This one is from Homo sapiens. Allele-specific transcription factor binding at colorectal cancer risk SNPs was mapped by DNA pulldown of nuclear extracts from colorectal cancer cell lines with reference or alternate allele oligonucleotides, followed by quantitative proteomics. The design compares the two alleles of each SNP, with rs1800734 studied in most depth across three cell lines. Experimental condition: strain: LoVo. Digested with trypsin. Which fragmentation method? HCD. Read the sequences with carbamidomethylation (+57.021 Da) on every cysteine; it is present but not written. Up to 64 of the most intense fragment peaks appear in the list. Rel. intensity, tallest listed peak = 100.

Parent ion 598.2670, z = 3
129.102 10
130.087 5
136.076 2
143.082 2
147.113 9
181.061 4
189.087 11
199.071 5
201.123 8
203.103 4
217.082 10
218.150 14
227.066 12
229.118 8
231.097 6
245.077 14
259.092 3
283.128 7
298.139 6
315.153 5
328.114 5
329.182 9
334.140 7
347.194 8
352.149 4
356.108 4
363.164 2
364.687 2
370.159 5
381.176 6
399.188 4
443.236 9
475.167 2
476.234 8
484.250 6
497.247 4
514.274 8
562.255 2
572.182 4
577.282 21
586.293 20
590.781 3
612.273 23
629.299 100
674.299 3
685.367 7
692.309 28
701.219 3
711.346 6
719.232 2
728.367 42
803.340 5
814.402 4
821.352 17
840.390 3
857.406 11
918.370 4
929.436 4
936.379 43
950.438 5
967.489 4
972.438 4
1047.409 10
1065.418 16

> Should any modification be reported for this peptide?
Yes. To report: carbamylation on the N-terminus.

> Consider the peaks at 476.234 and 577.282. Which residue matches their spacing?
The spacing comes out at 101.048. That corresponds to threonine (T), residue mass 101.048.

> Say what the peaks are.
129.102: y1-H2O, 130.087: y1-NH3, 147.113: y1, 189.087: internal-DT-CO, 199.071: internal-DT-H2O, 201.123: y2-NH3, 203.103: internal-TE-CO, 217.082: internal-DT, 218.150: y2, 227.066: internal-ED-H2O, 229.118: internal-VE, 231.097: internal-TE, 245.077: internal-ED, 259.092: internal-EE, 315.153: b5++, 329.182: y3-H2O, 347.194: y3, 364.687: b6++, 443.236: b3, 475.167: internal-EDTE, 476.234: y4, 497.247: b4-NH3, 514.274: b4, 577.282: y5, 612.273: b5-NH3, 629.299: b5, 674.299: y6-H2O, 692.309: y6, 711.346: b6-NH3, 728.367: b6, 803.340: y7-H2O, 821.352: y7, 840.390: b7-NH3, 857.406: b7, 918.370: y8-H2O, 936.379: y8, 972.438: b8, 1047.409: y9-H2O, 1065.418: y9

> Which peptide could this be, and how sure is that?
- (+43.01)-RKDADVEDEDTEEAK (prob. 98%)

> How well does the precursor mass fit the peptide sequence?
Theoretical m/z = 598.2659, thus error = +1.8 ppm.